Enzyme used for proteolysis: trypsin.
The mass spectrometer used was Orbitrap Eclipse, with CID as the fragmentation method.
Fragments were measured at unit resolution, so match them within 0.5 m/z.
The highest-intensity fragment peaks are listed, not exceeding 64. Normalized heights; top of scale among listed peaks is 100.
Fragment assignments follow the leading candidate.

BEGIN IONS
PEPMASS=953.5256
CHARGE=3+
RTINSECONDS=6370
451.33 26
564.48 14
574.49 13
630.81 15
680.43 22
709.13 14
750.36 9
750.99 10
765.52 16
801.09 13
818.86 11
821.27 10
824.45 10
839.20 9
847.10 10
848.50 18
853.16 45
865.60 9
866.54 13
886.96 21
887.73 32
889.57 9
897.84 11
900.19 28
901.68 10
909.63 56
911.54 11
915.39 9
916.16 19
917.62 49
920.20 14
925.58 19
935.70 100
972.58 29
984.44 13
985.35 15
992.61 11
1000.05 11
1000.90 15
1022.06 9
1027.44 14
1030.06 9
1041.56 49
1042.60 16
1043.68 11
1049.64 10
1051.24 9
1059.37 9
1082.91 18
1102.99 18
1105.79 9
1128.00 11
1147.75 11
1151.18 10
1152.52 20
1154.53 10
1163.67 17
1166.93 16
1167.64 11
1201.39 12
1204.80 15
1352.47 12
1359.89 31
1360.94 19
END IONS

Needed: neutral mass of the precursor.
The m/z less the proton mass (1.00728), all multiplied by 3, is 2857.555 Da.

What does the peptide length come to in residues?
Length: 20 residues.

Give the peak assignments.
y1 +K[TMTpro] (451.33) | y2 +L (564.48) | y4 +EM (824.45) | y5 +C[Carbamidomethyl] (984.44) | y6 +G (1041.56) | y7 +I (1154.53) | y11^2 (750.36) | b5 (887.73) | b7 +IF (1147.75) | b9 +LV (1359.89) | b10^2 +G (709.13) | b13^2 +C[Carbamidomethyl]GA (853.16) | b14^2 +I (909.63) | b17^2 +GC[Carbamidomethyl]E (1082.91) | b19^2 +ML (1204.80) | y6 isotope (1042.60) | b9 isotope (1360.94)

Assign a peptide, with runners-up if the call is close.
[TMTpro]-LQNLNIFLVGC[Carbamidomethyl]GAIGC[Carbamidomethyl]EMLK[TMTpro]
Posterior probability: 99%
Could also be: none

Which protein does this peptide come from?
Ubiquitin-like modifier-activating enzyme 6 (UBA6, A0AVT1), residues 458 to 477.

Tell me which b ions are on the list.
b5, b7, b9, b10, b13, b14, b17 and b19.

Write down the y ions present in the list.
y1, y2, y4, y5, y6, y7 and y11.

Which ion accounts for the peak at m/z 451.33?
The ion y1 gives the peak at m/z 451.33; it corresponds to the last residue (K), charge 1+.